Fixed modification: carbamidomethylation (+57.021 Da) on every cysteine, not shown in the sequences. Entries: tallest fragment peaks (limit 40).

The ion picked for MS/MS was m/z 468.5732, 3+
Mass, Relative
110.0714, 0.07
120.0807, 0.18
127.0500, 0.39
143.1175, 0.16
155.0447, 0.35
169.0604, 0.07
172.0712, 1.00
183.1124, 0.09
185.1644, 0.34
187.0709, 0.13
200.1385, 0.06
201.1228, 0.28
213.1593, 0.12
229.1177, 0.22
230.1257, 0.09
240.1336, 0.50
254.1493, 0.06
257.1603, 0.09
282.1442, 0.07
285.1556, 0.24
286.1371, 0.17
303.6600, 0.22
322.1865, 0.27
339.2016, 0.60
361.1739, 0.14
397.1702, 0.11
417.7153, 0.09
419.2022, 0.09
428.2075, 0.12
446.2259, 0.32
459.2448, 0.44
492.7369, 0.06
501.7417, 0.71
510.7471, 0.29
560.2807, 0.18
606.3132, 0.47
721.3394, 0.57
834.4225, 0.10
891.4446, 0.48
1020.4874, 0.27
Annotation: 172.0712 b2, 501.7417 y8-H2O++, 721.3394 y5, 891.4446 y7, 606.3132 y4, 459.2448 y3, 155.0447 b2-NH3, 185.1644 internal LV-CO, 446.2259 y7++, 510.7471 y8++, 201.1228 internal VE-CO, 1020.4874 y8, 322.1865 y2, 285.1556 b3, 229.1177 internal VE, 303.6600 y4++, 560.2807 y9++, 120.0807 F immonium, 286.1371 internal VEG, 361.1739 y5++, 187.0709 internal EG, 213.1593 internal LV, 834.4225 y6, 417.7153 y6++, 257.1603 a3, 230.1257 y3++, 110.0714 H immonium, 169.0604 internal EG-H2O
Likeliest peptide: GNLVEGLDFHRF 0.99
Formula: C64H94N18O18 | Calculated monoisotopic mass: 1402.6993 Da | Precursor mass error: -1.1 ppm | Cleavages seen: 9 of 11 | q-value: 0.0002 | Protein match: Calcium/calmodulin-dependent protein kinase type II subunit alpha (CAMK2A, Q9UQM7) | Protein positions: 386-397 | Species: Homo sapiens | Observed mass: 1402.698 Da | Order not shown by the fragments: G1-N2, R11-F12

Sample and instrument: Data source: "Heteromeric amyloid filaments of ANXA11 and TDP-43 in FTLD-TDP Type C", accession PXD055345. Sample species: Homo sapiens. The sample: material: prefrontal cortex, sarkosyl-insoluble filament extract; clinical group: FTLD-TDP type C; extract: sarkosyl-insoluble, chymotrypsin digest; fraction: 1. Enzymatic digestion was performed using chymotrypsin. Precursors were fragmented using HCD; instrument: Q Exactive Plus.